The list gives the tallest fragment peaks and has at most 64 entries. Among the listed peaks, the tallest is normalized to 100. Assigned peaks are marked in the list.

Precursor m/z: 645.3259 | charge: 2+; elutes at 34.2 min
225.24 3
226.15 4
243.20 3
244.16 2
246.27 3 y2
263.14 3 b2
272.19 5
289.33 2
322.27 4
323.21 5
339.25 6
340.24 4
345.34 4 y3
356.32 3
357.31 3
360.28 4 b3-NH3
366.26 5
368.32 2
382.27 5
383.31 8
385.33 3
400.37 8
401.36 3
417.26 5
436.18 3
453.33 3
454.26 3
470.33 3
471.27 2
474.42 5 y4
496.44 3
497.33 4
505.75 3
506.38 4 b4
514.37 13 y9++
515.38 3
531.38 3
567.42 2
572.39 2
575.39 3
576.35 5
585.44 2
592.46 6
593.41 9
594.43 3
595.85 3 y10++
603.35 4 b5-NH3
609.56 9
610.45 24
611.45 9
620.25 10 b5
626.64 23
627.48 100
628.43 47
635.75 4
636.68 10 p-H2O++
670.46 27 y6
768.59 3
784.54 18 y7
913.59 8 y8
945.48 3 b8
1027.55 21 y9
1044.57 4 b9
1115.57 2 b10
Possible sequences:
#1 VYNENPVEVAR (confident, 99%)
PTMs: none; Molecular formula: C56H88N16O19; Monoisotopic mass: 1288.6412 Da; Mass error: -3.0 ppm; Share of listed intensity explained: 28%; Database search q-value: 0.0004; Protein match: 1-(5-phosphoribosyl)-5-[(5-phosphoribosylamino)methylideneamino] imidazole-4-carboxamide isomerase (hisA, A0A679HKP4); Taxon: Bacteroides thetaiotaomicron; Precursor neutral mass: 1288.637 Da

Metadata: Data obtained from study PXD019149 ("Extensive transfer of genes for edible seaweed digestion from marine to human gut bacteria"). Sample source (organism): Bacteroides thetaiotaomicron. enzyme=trypsin. Mass spectrometer: LTQ Orbitrap Classic. Fragmentation method: CID. Fragment masses are of low resolution, good to about 0.5 m/z.